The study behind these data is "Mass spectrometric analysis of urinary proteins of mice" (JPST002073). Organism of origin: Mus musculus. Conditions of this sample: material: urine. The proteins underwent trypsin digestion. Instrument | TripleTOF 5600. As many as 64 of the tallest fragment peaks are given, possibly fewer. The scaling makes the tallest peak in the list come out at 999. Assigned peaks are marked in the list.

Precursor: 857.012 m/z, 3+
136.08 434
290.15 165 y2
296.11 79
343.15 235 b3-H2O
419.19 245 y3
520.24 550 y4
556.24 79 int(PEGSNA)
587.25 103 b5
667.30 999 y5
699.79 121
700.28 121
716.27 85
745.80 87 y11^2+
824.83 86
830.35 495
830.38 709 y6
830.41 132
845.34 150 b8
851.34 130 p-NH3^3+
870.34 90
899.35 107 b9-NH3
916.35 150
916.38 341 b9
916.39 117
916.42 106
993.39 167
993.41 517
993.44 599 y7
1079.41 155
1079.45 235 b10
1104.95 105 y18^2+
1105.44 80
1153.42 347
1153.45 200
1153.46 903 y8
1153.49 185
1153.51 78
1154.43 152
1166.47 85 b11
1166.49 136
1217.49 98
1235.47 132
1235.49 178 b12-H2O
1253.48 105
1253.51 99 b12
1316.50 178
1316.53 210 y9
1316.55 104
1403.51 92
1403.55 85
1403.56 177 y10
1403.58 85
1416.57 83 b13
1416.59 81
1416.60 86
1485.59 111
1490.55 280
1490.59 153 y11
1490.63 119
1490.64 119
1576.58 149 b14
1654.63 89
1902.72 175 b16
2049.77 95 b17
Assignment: ISC(+57.02)PEGSNAYSSYC(+57.02)YYFTEDR (99%)
Mods: carbamidomethylation on C3 and carbamidomethylation on C14; Elemental formula: C111H153N27O40S2; Monoisotopic mass: 2568.0210 Da; Bond coverage: 14 of 20; Precursor neutral mass: 2568.014 Da